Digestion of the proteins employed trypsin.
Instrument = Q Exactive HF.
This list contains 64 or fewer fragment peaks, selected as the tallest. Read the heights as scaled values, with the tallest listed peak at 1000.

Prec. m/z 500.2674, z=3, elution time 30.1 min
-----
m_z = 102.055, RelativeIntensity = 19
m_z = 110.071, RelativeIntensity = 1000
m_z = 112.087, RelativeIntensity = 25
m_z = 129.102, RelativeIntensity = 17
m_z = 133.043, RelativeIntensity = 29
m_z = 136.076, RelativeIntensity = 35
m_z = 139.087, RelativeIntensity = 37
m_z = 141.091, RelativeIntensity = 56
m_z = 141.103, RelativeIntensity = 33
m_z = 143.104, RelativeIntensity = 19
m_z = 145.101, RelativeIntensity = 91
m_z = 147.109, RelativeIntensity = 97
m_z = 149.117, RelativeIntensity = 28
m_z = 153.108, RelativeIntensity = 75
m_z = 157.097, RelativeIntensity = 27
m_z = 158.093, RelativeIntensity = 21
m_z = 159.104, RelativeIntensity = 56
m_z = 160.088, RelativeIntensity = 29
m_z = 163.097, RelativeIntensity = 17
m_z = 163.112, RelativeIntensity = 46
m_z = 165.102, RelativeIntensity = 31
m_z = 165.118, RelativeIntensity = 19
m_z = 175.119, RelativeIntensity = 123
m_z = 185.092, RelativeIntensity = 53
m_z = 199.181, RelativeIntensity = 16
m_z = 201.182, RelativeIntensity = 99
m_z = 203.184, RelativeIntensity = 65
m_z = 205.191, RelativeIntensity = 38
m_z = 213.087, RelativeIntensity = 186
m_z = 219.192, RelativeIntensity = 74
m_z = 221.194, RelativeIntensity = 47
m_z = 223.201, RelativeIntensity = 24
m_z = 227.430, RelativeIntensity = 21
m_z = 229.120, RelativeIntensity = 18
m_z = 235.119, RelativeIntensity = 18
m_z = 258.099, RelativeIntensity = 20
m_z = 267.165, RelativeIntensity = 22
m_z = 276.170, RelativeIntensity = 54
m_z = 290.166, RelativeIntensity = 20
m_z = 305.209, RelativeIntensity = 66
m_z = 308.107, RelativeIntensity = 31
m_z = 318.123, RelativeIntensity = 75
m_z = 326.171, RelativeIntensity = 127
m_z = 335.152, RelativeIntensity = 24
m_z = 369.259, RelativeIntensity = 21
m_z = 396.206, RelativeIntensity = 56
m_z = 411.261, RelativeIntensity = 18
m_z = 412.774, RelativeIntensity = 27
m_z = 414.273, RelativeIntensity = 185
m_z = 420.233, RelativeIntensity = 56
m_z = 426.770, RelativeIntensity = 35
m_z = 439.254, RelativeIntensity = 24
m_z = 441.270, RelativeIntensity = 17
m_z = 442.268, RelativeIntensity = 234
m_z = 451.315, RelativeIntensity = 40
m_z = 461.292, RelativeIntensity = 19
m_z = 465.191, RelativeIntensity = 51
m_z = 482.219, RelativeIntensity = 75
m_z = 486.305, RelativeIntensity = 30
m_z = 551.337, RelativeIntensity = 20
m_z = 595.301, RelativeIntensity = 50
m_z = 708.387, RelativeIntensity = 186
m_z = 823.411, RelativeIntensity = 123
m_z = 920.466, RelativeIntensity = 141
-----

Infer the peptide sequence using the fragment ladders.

In neutral form, the 3+ precursor at m/z 500.2674 has a mass of 1497.780 Da.

y series, read from the C-terminus, starting from water plus a proton (19.018):
y1 175.119: +156.101 = R
y2 335.152: +160.033 = C(+57.02)
y3 482.219: +147.067 = F
y4 595.301: +113.082 = L/I
y5 708.387: +113.086 = L/I
y6 823.411: +115.024 = D
y7 920.466: +97.055 = P
What remains between the final y ion and the whole peptide (MH+)? 578.32 = tentatively H + H, after taking off the terminal +304.21

These singly charged ions give only part of the sequence: [gap 578.32]PDLLFC(cam)R. Any L could be I.

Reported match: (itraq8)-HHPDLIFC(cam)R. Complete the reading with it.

(itraq8)-HH weighs 578.323, for the gap of 578.32.
Total: 1497.782 Da calculated, 1497.780 Da from the precursor.

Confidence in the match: 99%
Fragment matches: 110.07 (imm H); 112.09 (imm R-NH3); 133.04 (imm C(cam)); 158.09 (y1-NH3); 175.12 (y1); 185.09 (internal PD-CO); 213.09 (internal PD); 229.12 (internal DL); 235.12 (internal HP); 290.17 (b2 2+); 308.11 (internal FC(cam)); 318.12 (y2-NH3); 326.17 (internal PDL); 335.15 (y2); 396.21 (b4 2+); 414.27 (a1); 439.25 (internal PDLI); 442.27 (b1); 465.19 (y3-NH3); 482.22 (y3); 551.34 (a2); 595.30 (y4); 708.39 (y5); 823.41 (y6); 920.47 (y7)